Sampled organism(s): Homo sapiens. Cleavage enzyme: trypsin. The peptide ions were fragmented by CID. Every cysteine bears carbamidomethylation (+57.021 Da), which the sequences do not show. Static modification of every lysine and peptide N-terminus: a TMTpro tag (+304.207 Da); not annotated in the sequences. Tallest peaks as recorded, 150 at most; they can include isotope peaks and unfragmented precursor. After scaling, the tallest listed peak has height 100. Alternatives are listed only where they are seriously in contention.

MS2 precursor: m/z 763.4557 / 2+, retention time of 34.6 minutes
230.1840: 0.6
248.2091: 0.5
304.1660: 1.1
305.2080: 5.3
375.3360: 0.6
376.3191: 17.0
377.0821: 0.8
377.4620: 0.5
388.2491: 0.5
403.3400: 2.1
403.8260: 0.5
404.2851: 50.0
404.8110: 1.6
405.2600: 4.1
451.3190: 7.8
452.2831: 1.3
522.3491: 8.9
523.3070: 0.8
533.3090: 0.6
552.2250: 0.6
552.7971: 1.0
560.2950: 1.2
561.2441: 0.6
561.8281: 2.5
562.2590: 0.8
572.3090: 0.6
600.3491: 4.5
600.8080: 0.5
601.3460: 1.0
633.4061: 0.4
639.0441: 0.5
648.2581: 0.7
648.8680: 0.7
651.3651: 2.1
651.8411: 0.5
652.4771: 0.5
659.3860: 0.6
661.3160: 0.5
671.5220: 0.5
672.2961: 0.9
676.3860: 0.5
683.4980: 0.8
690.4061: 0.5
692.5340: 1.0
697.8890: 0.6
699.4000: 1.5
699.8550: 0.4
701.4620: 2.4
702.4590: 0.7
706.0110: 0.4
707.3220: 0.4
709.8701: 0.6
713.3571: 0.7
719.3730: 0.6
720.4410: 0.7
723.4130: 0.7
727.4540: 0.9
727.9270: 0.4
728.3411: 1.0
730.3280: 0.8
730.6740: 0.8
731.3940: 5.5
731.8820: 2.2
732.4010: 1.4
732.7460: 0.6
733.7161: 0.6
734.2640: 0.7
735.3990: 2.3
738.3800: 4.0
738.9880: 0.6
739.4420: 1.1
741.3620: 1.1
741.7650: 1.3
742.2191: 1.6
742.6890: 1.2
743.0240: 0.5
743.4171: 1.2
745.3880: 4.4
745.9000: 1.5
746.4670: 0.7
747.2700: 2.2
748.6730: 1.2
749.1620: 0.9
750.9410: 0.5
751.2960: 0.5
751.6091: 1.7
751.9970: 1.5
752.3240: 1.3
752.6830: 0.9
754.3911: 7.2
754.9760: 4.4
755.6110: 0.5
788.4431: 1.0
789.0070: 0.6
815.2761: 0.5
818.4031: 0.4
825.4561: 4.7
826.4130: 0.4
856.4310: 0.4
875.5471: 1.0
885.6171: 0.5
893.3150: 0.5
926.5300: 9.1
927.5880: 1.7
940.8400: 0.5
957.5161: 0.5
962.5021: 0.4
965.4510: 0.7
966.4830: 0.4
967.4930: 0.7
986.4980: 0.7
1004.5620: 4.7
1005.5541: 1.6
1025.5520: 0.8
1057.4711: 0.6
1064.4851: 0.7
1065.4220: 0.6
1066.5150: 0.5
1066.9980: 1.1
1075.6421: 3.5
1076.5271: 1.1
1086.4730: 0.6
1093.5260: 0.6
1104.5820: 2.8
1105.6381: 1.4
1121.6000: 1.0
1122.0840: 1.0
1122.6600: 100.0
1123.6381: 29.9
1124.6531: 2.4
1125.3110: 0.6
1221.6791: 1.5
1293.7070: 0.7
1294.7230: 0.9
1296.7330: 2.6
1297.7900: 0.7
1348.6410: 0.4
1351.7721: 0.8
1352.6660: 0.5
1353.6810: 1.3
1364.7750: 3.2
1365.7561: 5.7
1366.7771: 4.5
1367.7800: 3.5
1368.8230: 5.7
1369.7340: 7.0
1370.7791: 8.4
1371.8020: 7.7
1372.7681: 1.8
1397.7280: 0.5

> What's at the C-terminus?
K (lysine).

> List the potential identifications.
VPVTSSEAK
Estimated probability: 0.99

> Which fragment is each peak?
404.29 (b(1)) | 451.32 (y(1)) | 522.35 (y(2)) | 561.83 (y(8)^2) | 633.41 (y(3)-H2O) | 701.46 (b(4)) | 702.46 (b(4)+i) | 720.44 (y(4)-H2O) | 754.98 (precursor-NH3^2) | 825.46 (y(5)) | 875.55 (b(6)) | 926.53 (y(6)) | 1004.56 (b(7)) | 1005.55 (b(7)+i) | 1025.55 (y(7)) | 1075.64 (b(8)) | 1104.58 (y(8)-H2O) | 1105.64 (y(8)-NH3) | 1122.66 (y(8))

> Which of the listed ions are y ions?
y1, y2, y5, y6, y7 and y8.